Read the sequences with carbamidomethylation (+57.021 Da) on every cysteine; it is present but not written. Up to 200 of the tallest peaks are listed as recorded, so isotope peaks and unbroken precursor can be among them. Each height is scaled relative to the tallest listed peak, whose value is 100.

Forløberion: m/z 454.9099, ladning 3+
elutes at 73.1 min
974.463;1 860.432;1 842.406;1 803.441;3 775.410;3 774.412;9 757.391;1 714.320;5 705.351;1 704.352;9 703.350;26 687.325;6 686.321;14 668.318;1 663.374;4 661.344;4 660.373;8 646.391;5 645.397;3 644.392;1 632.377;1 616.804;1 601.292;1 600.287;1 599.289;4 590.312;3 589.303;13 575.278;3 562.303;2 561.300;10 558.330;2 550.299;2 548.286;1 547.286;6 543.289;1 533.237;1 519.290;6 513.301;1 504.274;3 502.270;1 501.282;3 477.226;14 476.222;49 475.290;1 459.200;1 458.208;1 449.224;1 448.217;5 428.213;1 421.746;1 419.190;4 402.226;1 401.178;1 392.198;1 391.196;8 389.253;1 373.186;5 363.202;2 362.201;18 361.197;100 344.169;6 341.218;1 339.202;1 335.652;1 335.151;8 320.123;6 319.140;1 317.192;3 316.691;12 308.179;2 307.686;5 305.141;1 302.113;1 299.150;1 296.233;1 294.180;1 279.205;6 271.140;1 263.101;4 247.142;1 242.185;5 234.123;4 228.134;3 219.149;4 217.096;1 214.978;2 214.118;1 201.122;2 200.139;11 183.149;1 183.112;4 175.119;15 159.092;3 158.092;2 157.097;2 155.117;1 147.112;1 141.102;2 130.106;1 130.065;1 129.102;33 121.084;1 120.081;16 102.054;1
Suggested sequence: IKFDGVNIDWR
Certainty: very high
Modified residues: none
Precursor error: -1.0 ppm
Explained intensity: 75%
Protein match: GH18 domain-containing protein (100117036, A0A7M7G3R0)
Protein positions: 175-185
Order taken from the database: I1-K2
Ion assignments:
| m/z | ion |
|---|---|
| 175.12 | y1 |
| 361.20 | y2 |
| 476.22 | y3 |
| 589.30 | y4 |
| 703.35 | y5 |
| 974.46 | y8 |
| 242.19 | b2 |
| 389.25 | b3 |
| 504.27 | b4 |
| 561.30 | b5 |
| 660.37 | b6 |
| 774.41 | b7 |
| 158.09 | y1-NH3 |
| 344.17 | y2-NH3 |
| 458.21 | y3-H2O |
| 459.20 | y3-NH3 |
| 686.32 | y5-NH3 |
| 842.41 | y7-NH3 |
| 616.80 | y10-NH3(2+) |
| 543.29 | b5-H2O |
| 757.39 | b7-NH3 |
| 632.38 | a6 |
| 129.10 | GV-CO internal |
| 157.10 | GV internal |
| 200.14 | NI-CO internal |
| 214.12 | VN internal |
| 228.13 | NI internal |
| 263.10 | FD internal |
| 271.14 | GVN internal |
| 302.11 | DW internal |
| 320.12 | FDG internal |
| 391.20 | KFD internal |
| 419.19 | FDGV internal |
| 448.22 | KFDG internal |
| 120.08 | imm(F) |
| 159.09 | imm(W) |
| 121.08 | imm(F) M+1 |
| 130.11 | GV-CO internal M+1 |
| 362.20 | y2 M+1 |
| 363.20 | y2 M+2 |
| 392.20 | KFD internal M+1 |
| 449.22 | KFDG internal M+1 |
| 477.23 | y3 M+1 |
| 562.30 | b5 M+1 |
| 687.33 | y5-NH3 M+1 |
| 704.35 | y5 M+1 |
| 705.35 | y5 M+2 |
| 775.41 | b7 M+1 |

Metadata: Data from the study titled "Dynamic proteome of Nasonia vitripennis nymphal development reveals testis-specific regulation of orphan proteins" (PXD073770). This sample is of Nasonia vitripennis origin. Proteins were digested with trypsin. The mass spectrometer was Q Exactive HF.